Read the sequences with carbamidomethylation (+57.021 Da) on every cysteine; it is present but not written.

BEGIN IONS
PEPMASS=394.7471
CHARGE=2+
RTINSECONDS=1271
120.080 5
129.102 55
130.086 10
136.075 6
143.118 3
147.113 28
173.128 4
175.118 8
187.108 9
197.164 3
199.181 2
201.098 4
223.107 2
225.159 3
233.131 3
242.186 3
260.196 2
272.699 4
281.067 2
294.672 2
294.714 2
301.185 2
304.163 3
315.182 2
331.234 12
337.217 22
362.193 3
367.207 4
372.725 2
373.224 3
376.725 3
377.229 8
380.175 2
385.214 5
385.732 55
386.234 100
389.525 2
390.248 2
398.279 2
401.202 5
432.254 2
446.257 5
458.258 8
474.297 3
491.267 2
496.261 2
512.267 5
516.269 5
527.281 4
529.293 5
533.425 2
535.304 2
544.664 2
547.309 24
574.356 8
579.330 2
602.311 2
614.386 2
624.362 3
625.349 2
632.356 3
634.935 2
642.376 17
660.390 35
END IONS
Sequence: KLTDAIK [99%]
Modified residues: none
Molecular formula: C35H65N9O11
Calculated monoisotopic mass: 787.4804 Da
Mass error: -0.9 ppm
Residues the ladder does not order: none
Ion assignments: 147.113 (y1) | 260.196 (y2) | 331.234 (y3) | 446.257 (y4) | 547.309 (y5) | 660.390 (y6) | 242.186 (b2) | 458.258 (b4) | 529.293 (b5) | 642.376 (b6) | 129.102 (y1-H2O) | 130.086 (y1-NH3) | 225.159 (b2-NH3) | 512.267 (b5-NH3) | 624.362 (b6-H2O) | 625.349 (b6-NH3) | 614.386 (a6) | 386.234 (precursor-NH3++) | 401.202 (internal LTDA)

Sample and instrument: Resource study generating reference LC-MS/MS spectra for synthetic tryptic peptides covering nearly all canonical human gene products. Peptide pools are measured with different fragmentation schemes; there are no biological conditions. Spectra were acquired by HCD fragmentation. Material: synthetic peptides.